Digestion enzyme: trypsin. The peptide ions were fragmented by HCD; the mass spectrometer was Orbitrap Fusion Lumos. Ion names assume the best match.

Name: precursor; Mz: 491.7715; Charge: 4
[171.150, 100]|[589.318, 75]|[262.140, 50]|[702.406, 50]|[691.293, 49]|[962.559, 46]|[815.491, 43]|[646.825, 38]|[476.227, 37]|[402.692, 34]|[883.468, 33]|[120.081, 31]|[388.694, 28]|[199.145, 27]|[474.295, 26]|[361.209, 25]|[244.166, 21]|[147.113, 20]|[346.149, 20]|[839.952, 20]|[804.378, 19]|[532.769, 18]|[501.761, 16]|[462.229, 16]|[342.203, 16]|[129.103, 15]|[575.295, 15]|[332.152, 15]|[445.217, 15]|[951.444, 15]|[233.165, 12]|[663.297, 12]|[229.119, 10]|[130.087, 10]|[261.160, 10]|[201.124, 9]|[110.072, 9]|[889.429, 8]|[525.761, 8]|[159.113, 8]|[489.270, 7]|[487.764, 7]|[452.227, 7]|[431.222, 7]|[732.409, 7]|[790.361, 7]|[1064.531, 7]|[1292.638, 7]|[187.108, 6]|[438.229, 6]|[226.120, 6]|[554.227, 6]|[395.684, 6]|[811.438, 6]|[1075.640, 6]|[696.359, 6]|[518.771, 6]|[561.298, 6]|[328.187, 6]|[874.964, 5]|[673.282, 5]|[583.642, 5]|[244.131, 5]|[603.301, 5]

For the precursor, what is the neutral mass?
By the relation M = (m/z − 1.00728) × 4, M is 1963.057 Da.

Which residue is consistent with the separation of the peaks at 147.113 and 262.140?
For a gap of 115.027, the match is aspartate (D), with residue mass 115.027.

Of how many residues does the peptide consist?
It contains 18 residues.

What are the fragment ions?
147.113 -> y(1)+; 262.140 -> y(2)+; 361.209 -> y(3)+; 474.295 -> y(4)+; 589.318 -> y(5)+; 702.406 -> y(6)+; 815.491 -> y(7)+; 962.559 -> y(8)+; 1075.640 -> y(9)+; 732.409 -> y(12)++; 811.438 -> y(14)++; 839.952 -> y(15)++; 883.468 -> y(16)++; 199.145 -> b(2)+; 889.429 -> b(9)+; 445.217 -> b(9)++; 501.761 -> b(10)++; 575.295 -> b(11)++; 129.103 -> y(1)-H2O+; 130.087 -> y(1)-NH3+; 244.131 -> y(2)-H2O+; 171.150 -> a(2)+; 159.113 -> VS-CO internal; 187.108 -> VS internal; 201.124 -> LD-CO internal; 229.119 -> LD internal; 233.165 -> LF-CO internal; 261.160 -> LF internal; 328.187 -> DLV internal; 342.203 -> LLD internal; 489.270 -> FLLD internal; 110.072 -> imm. H; 120.081 -> imm. F

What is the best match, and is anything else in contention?
* VVSGGTHNHLFLLDLVDK (near certain)

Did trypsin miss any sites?
Zero.

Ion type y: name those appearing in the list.
y1, y2, y3, y4, y5, y6, y7, y8, y9, y12, y14, y15 and y16.